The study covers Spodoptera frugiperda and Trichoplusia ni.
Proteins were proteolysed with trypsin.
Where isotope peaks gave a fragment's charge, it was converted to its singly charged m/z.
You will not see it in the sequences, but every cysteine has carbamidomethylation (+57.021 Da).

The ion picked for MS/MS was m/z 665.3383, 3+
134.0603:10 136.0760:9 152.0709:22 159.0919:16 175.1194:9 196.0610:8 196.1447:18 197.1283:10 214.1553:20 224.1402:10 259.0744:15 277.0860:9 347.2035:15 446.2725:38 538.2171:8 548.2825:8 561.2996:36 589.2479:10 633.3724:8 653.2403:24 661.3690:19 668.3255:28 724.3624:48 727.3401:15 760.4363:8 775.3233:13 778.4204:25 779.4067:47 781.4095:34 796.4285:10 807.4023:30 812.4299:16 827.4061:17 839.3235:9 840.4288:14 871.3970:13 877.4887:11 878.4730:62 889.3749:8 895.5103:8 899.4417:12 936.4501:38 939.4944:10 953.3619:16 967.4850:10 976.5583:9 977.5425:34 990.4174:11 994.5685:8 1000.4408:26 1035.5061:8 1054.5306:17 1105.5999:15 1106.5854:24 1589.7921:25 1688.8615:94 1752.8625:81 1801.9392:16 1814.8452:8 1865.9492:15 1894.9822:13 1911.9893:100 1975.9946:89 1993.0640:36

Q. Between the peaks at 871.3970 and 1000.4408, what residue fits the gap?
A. The gap amounts to 129.0438; the matching residue is glutamate (E) at residue mass 129.0426.

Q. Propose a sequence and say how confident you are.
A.
- QLVSRPDVVEM(ox)YDVTAR (near certain)

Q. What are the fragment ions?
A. 136.0760 (Y immonium), 175.1194 (y1+), 214.1553 (a2+), 224.1402 (b2-H2O+), 259.0744 (int. EM(ox)-H2O), 277.0860 (int. EM(ox)), 347.2035 (y3+), 446.2725 (y4+), 561.2996 (y5+), 724.3624 (y6+), 778.4204 (b7-H2O+), 779.4067 (b7-NH3+), 796.4285 (b7+), 807.4023 (y7-CH4SO+), 827.4061 (y14++), 871.3970 (y7+), 877.4887 (b8-H2O+), 878.4730 (b8-NH3+), 976.5583 (b9-H2O+), 977.5425 (b9-NH3+), 994.5685 (b9+), 1000.4408 (y8+), 1035.5061 (y9-CH4SO+), 1105.5999 (b10-H2O+), 1106.5854 (b10-NH3+), 1589.7921 (y14-CH4SO+), 1688.8615 (y15-CH4SO+), 1752.8625 (y15+), 1801.9392 (y16-CH4SO+), 1865.9492 (y16+)